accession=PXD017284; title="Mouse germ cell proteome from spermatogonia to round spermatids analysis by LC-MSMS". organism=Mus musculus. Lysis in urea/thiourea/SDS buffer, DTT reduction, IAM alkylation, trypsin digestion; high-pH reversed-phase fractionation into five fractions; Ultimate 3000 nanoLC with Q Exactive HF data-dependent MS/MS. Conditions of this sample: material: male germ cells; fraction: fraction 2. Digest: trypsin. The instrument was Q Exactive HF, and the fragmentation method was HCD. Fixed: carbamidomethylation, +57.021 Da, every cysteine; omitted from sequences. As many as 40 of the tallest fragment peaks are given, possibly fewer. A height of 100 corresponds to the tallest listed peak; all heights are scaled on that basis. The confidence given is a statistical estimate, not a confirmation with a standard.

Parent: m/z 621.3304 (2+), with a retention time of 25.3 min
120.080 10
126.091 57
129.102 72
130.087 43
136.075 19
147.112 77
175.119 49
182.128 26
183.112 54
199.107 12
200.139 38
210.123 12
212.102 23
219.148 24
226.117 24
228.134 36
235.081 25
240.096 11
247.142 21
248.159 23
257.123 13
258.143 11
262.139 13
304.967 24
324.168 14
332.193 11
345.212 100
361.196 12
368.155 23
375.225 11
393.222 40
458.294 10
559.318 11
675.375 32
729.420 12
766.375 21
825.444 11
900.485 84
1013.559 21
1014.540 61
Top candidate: QVNPQNSVTVR, 90%
Formula: C51H88N18O18 | Explained intensity: 31% | Cleavages seen: 4 of 10 | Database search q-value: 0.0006 | Source protein: Activating transcription factor 7-interacting protein 1 (Atf7ip, Q7TT18) | Taxon: Mus musculus | Stretches of unproven order: Q1-V2, P4-Q5, N6-V10
Annotated peaks: y1 at 175.119, a2 at 200.139, b2-H2O at 210.123, b2 at 228.134, b3-H2O at 324.168, y7-H2O^2+ at 393.222, y6 at 675.375, y8 at 900.485, y9 at 1014.540